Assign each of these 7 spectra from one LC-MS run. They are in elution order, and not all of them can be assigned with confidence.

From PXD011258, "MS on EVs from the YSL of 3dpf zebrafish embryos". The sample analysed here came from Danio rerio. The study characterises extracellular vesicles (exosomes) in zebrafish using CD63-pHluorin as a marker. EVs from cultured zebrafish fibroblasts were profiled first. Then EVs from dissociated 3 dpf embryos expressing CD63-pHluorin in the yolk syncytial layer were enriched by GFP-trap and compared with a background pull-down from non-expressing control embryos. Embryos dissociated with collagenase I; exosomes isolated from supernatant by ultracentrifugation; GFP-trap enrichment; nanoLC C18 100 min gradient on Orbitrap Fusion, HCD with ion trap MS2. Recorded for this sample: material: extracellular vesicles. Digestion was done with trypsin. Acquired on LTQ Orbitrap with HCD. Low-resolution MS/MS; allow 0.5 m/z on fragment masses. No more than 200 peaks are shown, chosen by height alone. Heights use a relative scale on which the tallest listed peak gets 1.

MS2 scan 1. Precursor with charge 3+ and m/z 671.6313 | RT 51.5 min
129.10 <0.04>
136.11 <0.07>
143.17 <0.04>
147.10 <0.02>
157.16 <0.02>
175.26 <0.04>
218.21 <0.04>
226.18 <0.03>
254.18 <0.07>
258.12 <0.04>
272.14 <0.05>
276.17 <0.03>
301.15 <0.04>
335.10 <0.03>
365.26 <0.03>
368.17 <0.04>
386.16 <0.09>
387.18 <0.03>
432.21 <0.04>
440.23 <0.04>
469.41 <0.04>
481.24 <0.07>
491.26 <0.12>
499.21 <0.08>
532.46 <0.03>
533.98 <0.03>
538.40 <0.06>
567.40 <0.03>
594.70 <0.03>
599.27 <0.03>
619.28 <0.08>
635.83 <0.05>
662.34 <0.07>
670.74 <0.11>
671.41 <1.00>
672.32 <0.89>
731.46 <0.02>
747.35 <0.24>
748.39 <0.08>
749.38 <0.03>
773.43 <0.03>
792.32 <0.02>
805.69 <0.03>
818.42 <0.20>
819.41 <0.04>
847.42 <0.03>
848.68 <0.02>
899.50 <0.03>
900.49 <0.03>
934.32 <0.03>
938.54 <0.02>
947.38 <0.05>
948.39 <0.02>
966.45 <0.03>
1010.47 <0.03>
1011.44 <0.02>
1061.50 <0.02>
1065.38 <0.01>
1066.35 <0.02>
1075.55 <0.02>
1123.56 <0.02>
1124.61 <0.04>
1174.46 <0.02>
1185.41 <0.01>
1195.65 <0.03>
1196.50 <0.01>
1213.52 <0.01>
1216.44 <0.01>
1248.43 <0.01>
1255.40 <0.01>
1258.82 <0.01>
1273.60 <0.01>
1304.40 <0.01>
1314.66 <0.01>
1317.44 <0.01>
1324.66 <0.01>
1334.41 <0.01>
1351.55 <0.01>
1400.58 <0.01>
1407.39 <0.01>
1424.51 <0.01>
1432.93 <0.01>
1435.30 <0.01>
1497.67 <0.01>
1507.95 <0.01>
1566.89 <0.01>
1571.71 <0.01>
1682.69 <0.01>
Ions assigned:
  747.35 y7
  818.42 y8
  491.26 y4
  386.16 b3
  619.28 y5
  499.21 b4
  748.39 y7 iso1
  481.24 b4-H2O
  136.11 imm. Y
  254.18 b2-H2O
  538.40 y10 2+
  272.14 b2
  947.38 y9
  819.41 y8 iso1
  175.26 y1
  368.17 b3-H2O
  533.98 b8 2+
  335.10 y2
  773.43 b6-H2O
  948.39 y9 iso1
  938.54 b7
  157.16 y1-H2O
  1075.55 y10
  1066.35 b8
  1351.55 y12
Hits: {"[+42.0106]-TQNIYEM[+15.9949]QEAGAQGVC[+57.0215]R": 0.85, "something else": 0.15}
Chemical formula: C81H129N25O31S2 | Monoisotopic mass: 2011.8728 Da | Mass error: -0.3 ppm | Observed mass: 2011.872 Da | Order taken from the database: T1-Q2, E6-M7, G11-A12, G14-V15

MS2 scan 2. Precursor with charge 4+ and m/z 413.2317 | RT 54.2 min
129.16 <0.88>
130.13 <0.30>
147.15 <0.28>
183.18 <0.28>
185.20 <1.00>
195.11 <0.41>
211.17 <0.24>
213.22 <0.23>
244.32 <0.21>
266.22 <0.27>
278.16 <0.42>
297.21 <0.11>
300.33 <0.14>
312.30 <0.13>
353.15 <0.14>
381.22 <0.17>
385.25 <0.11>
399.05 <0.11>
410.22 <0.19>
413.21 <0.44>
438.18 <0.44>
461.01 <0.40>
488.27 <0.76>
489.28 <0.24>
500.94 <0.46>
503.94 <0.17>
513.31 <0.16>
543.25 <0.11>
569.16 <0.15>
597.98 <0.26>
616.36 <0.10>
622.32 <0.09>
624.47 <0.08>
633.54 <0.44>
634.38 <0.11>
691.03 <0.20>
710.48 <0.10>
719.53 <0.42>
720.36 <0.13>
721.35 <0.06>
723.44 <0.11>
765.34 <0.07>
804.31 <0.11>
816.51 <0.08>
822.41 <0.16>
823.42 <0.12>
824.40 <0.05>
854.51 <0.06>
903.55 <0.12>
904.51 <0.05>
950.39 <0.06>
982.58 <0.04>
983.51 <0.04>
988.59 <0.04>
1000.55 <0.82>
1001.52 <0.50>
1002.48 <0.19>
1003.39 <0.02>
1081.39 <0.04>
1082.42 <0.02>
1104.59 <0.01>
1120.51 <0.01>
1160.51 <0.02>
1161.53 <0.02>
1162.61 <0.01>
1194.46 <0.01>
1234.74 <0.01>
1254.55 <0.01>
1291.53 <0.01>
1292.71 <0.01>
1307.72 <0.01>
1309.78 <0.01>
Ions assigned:
  185.20 a2
  129.16 y1-H2O
  1000.55 y9
  488.27 y4
  1001.52 y9 iso1
  500.94 y9 2+
  633.54 y12 2+
  438.18 b5-H2O
  719.53 y14 2+
  278.16 y2
  195.11 b2-H2O
  461.01 y13 3+ or b10 2+
  147.15 y1
  597.98 y11 2+
  489.28 y4 iso1
  213.22 b2
  691.03 y13 2+
  513.31 b6
  569.16 y10 2+
  903.55 y8
  399.05 y11 3+
  385.25 b4
  616.36 y5
  710.48 y14-H2O 2+
  622.32 a7
  624.47 y12-H2O 2+
  816.51 y7
  904.51 y8 iso1
  982.58 y9-H2O
  1162.61 b12
Hits: {"VLGN[+0.9840]AGHPSSLKPIMK": 0.98}
Chemical formula: C73H124N20O21S | Monoisotopic mass: 1648.8971 Da | Mass error: +0.4 ppm | Protein: Vitellogenin 2 (vtg2, Q1MTC4) | Location: 483-498 | Observed mass: 1648.898 Da | Order taken from the database: V1-L2, S10-L11, P13-I14

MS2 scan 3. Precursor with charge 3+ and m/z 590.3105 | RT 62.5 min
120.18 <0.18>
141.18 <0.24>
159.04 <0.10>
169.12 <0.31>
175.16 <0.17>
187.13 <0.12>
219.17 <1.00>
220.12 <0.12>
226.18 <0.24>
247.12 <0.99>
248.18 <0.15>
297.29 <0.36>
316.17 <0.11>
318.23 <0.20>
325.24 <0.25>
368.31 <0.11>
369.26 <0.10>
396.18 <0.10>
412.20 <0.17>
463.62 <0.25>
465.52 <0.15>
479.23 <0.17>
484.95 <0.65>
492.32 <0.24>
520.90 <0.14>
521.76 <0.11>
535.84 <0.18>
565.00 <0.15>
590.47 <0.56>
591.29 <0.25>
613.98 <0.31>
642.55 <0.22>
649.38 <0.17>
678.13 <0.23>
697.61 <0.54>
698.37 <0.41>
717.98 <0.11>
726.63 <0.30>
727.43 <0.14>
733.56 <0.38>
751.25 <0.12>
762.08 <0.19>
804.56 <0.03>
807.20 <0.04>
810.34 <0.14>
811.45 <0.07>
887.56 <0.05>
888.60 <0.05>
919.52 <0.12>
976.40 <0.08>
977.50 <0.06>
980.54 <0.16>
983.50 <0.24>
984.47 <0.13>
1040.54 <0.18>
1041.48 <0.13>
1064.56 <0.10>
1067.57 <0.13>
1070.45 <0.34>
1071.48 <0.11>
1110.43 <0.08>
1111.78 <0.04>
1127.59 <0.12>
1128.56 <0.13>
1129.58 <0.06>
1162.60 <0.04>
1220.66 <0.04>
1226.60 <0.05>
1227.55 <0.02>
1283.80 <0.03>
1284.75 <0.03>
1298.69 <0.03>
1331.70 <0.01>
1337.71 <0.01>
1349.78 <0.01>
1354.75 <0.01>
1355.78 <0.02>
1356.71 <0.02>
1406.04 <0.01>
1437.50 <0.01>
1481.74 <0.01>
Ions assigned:
  219.17 a2
  247.12 b2
  484.95 y13 3+
  613.98 y10 2+
  726.63 y13 2+
  678.13 y12 2+
  642.55 y11 2+ or b7
  318.23 b3
  762.08 y14 2+
  120.18 imm. F
  1040.54 y8
  175.16 y1
  520.90 y8 2+
  1041.48 y8 iso1
  1127.59 y9
  1226.60 y10
  1283.80 y11
  1284.75 y11 iso1
  1227.55 y10 iso1
  1354.75 y12
Hits: {"VFAPAGVSPTVM[+15.9949]NLH[+57.0215]R": 0.50, "VFAPAGVSP[+15.9949]TVMNLH[+57.0215]R": 0.25, "something else": 0.25}
Observed mass: 1767.910 Da

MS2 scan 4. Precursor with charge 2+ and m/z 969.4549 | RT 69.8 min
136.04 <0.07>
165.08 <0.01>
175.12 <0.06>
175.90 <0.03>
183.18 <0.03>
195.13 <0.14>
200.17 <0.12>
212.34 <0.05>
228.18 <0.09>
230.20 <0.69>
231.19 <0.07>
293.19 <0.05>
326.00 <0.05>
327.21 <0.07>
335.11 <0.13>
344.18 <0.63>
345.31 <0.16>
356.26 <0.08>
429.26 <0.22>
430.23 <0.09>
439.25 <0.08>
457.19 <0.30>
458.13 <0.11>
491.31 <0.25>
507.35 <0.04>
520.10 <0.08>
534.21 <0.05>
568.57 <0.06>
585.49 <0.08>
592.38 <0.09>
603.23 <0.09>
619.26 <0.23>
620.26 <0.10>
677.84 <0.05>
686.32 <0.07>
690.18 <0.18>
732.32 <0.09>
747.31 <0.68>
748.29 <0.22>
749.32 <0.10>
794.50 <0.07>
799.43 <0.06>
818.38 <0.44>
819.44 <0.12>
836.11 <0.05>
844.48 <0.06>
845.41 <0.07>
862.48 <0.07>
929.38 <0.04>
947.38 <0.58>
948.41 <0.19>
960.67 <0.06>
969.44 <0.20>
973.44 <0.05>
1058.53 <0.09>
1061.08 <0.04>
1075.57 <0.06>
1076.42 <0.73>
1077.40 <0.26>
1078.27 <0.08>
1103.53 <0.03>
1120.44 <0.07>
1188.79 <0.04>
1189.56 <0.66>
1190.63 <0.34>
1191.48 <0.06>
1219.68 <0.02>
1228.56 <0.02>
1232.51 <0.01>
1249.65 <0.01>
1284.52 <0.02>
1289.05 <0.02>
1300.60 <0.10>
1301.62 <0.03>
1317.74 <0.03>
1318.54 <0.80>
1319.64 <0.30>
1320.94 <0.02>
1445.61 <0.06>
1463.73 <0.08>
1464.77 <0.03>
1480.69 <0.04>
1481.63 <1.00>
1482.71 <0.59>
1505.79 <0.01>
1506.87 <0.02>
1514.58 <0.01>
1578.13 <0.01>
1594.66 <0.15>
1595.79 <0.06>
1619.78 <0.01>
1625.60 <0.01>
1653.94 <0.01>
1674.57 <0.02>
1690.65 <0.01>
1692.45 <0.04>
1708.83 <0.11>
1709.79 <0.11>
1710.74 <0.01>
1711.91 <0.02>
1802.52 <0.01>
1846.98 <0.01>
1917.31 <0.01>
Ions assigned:
  1481.63 y13
  1318.54 y12
  1076.42 y10
  230.20 b2
  747.31 y7
  1189.56 y11
  344.18 b3
  1482.71 y13 iso1
  947.38 y9
  818.38 y8
  1190.63 y11 iso1
  457.19 b4
  1077.40 y10 iso1
  491.31 y4
  619.26 y5
  429.26 a4
  748.29 y7 iso1
  948.41 y9 iso1
  690.18 y6
  1594.66 y14
  335.11 y2
  819.44 y8 iso1
  1709.79 y15 iso1
  458.13 b4 iso1
  1708.83 y15
  1300.60 y12-H2O
  749.32 b6
  620.26 b5
  603.23 b5-NH3
  732.32 b6-NH3
  592.38 a5
  439.25 b4-H2O
  1463.73 y13-H2O
  845.41 b7-NH3
  327.21 b3-NH3
  136.04 imm. Y
  1120.44 b9
  862.48 b7
  1595.79 y14 iso1
  175.12 y1
  1191.48 b10
  844.48 b7-H2O
  326.00 b3-H2O
  973.44 b8-H2O
  929.38 y9-H2O
  1103.53 b9-NH3
  1464.77 y13-H2O iso1
Hits: {"TQNIYELQ[+0.9840]EAGAQGVC[+57.0215]R": 0.99}
Chemical formula: C80H128N24O30S | Monoisotopic mass: 1936.8949 Da | Mass error: +0.2 ppm | Observed mass: 1936.895 Da | Order taken from the database: T1-Q2, G14-V15

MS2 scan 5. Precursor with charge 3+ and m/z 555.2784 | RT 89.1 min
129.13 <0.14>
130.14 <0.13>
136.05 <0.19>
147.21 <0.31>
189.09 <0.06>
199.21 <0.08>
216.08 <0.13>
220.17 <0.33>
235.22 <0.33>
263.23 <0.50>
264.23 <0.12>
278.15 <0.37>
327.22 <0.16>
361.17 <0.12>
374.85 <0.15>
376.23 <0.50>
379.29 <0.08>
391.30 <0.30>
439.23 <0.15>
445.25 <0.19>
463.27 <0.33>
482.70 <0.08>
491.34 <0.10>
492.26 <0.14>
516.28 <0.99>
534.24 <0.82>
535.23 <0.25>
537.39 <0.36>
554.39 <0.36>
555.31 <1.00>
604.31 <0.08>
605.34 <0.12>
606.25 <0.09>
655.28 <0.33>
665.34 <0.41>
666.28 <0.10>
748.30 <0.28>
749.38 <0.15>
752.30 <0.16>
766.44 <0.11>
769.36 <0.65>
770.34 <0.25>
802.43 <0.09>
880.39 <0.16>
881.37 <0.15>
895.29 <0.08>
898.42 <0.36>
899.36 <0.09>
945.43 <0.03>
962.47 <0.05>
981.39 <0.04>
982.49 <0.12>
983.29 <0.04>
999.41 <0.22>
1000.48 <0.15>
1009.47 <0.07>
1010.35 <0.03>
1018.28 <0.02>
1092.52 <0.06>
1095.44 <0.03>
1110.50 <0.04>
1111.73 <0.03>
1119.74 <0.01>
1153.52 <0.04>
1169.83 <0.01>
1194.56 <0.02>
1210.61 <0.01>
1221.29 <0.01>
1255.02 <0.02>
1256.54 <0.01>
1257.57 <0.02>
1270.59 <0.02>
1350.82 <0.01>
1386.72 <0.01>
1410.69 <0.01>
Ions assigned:
  516.28 b5-H2O
  534.24 b5
  769.36 y6
  263.23 b2
  376.23 b3
  665.34 b6
  278.15 y2
  898.42 y7
  655.28 y5
  463.27 b4
  235.22 a2
  147.21 y1
  391.30 y3
  748.30 b7-H2O
  535.23 b5 iso1
  770.34 y6 iso1
  999.41 y8
  445.25 b4-H2O
  136.05 imm. Y
  752.30 y6-NH3
  880.39 y7-H2O
  749.38 b7-H2O iso1
  1000.48 y8 iso1
  374.85 b7-H2O 2+
  439.23 b8-H2O 2+
  129.13 y1-H2O
  982.49 y8-NH3
  766.44 b7
  491.34 y8-H2O 2+
  666.28 b6 iso1
  899.36 y7 iso1
  895.29 b8
  1009.47 b9
  1092.52 b10-H2O
  983.29 y8-NH3 iso1
  1110.50 b10
  1010.35 b9 iso1
  1270.59 y11-H2O
  1386.72 b12
Hits: {"[+26.0157]-VHLSAMTENTYLMK": 0.90}
Monoisotopic mass: 1662.8109 Da | Mass error: +1.5 ppm | Protein: Vitellogenin 5 precursor (vtg5, A0A8M1N6R0) | Location: 58-71 | Observed mass: 1662.813 Da | Order taken from the database: V1-H2

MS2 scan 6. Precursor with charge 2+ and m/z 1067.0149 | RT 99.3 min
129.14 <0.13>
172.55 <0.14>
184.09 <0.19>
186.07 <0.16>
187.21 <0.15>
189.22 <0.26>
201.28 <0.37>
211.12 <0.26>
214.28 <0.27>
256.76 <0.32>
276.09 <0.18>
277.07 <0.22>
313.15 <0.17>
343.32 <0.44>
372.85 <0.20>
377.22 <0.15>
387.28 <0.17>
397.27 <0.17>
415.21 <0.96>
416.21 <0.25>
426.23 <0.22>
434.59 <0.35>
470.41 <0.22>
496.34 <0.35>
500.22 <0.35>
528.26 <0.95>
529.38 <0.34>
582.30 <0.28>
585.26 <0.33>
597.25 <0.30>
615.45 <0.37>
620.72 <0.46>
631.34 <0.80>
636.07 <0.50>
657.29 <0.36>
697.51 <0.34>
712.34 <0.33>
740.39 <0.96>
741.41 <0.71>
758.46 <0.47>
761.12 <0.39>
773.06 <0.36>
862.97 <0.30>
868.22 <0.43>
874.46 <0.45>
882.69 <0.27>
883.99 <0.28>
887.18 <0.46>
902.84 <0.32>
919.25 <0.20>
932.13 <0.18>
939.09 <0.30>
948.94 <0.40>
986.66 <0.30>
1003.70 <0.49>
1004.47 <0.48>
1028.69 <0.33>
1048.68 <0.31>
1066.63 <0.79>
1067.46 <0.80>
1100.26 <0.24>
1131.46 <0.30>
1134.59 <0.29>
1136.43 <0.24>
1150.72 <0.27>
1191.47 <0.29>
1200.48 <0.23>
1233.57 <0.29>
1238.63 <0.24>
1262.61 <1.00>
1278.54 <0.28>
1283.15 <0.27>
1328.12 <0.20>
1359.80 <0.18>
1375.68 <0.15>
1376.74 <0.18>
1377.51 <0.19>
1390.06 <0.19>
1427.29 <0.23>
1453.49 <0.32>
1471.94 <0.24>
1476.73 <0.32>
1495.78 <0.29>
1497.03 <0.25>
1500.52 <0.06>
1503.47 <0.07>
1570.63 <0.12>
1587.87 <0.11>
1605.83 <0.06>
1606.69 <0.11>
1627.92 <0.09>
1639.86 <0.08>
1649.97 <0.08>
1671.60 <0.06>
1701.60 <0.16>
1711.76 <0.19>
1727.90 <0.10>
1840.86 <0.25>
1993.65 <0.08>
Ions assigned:
  1262.61 y11
  415.21 b4
  740.39 b7-H2O
  528.26 b5
  631.34 y5
  1003.70 y9
  758.46 b7
  201.28 a2
  657.29 b6
  529.38 b5 iso1
  1476.73 y13
  1134.59 y10
  211.12 b2-H2O
  1840.86 b17-NH3
  416.21 b4 iso1
  276.09 y2
  397.27 b4-H2O
  387.28 a4
  1375.68 y12
  129.14 y1-H2O
  1605.83 y14
Hits: {"[+42.0106]-VSADLETIQMTASLAM[+15.9949]HEK": 0.85, "something else": 0.15}
Chemical formula: C89H149N23O33S2 | Monoisotopic mass: 2132.0130 Da | Mass error: +1.1 ppm | Protein: Vitellogenin 4 precursor (vtg4, A0A8M1NAN4) | Location: 406-424 | Observed mass: 2132.015 Da | Order taken from the database: V1-D4, T11-L14, A15-H17, E18-K19

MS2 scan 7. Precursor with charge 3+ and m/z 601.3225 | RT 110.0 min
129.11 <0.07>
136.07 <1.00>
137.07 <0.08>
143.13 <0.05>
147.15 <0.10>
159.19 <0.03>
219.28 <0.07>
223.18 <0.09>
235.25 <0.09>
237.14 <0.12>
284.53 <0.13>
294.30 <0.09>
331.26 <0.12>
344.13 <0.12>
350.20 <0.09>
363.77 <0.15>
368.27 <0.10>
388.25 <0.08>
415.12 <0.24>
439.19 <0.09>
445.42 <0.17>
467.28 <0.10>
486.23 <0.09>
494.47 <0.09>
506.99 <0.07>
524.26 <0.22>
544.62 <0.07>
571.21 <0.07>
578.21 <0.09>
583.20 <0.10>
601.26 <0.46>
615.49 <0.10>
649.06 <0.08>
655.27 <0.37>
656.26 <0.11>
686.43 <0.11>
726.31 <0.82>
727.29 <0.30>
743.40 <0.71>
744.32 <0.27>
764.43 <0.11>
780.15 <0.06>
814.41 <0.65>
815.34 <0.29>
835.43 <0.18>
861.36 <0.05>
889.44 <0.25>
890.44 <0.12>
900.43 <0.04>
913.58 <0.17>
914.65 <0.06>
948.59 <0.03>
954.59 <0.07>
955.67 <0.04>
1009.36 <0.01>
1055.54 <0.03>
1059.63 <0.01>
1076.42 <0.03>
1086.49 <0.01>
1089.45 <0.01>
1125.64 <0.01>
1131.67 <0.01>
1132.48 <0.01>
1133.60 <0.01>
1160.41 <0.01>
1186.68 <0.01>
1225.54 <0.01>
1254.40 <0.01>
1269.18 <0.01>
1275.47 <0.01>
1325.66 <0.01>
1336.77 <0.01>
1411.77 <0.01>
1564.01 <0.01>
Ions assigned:
  136.07 imm. Y
  726.31 b7
  743.40 y8
  814.41 y9
  655.27 b6
  727.29 b7 iso1
  815.34 y9 iso1
  744.32 y8 iso1
  889.44 b8
  524.26 b5
  445.42 b8 2+
  913.58 y10
  363.77 b7 2+
  331.26 y3
  890.44 b8 iso1
  686.43 y7
  656.26 b6 iso1
  615.49 y6
  147.15 y1
  223.18 b2-H2O
  486.23 b9-H2O 2+ or b9-NH3 2+
  129.11 y1-H2O
  914.65 y10 iso1
  861.36 a8
Hits: {"[+26.0157]-ITAPDMAYVAGAANVAIK": 0.90}
Monoisotopic mass: 1800.9444 Da | Mass error: +0.7 ppm | Observed mass: 1800.946 Da | Order taken from the database: I1-D5, A13-V15, A16-I17